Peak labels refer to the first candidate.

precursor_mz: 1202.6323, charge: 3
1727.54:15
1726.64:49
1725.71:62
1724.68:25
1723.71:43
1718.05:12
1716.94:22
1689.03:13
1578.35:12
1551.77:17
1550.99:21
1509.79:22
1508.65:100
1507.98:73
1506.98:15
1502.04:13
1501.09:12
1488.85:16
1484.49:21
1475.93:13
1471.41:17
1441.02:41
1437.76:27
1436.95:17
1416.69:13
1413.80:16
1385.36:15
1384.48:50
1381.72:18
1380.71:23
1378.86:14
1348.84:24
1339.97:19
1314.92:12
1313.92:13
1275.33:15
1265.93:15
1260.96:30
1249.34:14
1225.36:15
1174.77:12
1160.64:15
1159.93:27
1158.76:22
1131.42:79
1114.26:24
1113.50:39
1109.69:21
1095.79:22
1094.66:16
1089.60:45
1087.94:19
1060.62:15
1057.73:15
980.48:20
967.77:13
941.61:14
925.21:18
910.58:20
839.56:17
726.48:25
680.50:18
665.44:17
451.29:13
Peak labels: y(1) at 451.29, b(4) at 665.44, y(4) at 726.48, y(5) at 839.56, y(6) at 910.58, y(11)^2 at 925.21, b(6) at 980.48, y(7) at 1057.73, b(14)^2 at 1095.79, b(7) at 1109.69, y(14)^2 at 1113.50, y(8) at 1158.76, y(17)^2 at 1249.34, b(17)^2 at 1275.33, y(18)^2 at 1313.92, b(18)-18^2 at 1339.97, b(18)^2 at 1348.84, b(10) at 1380.71, b(10) iso1 at 1381.72, b(19)^2 at 1384.48, y(10) at 1416.69, b(20)^2 at 1441.02, y(20)^2 at 1471.41, b(21)^2 at 1484.49, y(21)^2 at 1506.98
Sequences that fit:
  [TMTpro]-FAAAWEEVGDTFEK[TMTpro]EETFALSSTK[TMTpro] (99%)
Modifications: a TMTpro tag on the N-terminus, a TMTpro tag on K14 and a TMTpro tag on K24; Calculated mass: 3604.8759 Da; Cleavages seen: 14 of 23; Protein's organism: Homo sapiens; Termini: one end was not made by the enzyme

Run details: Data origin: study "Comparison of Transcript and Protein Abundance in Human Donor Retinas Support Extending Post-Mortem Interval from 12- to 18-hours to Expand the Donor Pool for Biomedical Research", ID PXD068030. The sample originates from Homo sapiens. The sample: material: retina (macular punch inferior to fovea); mixed in multiplex: post-mortem interval 12 h and 18 h, 7 donors; fraction: high pH fraction 29% acetonitrile. Digestion was done with trypsin. Run on Orbitrap Eclipse, fragmented with CID. Expect fragment mass errors of up to 0.5 m/z.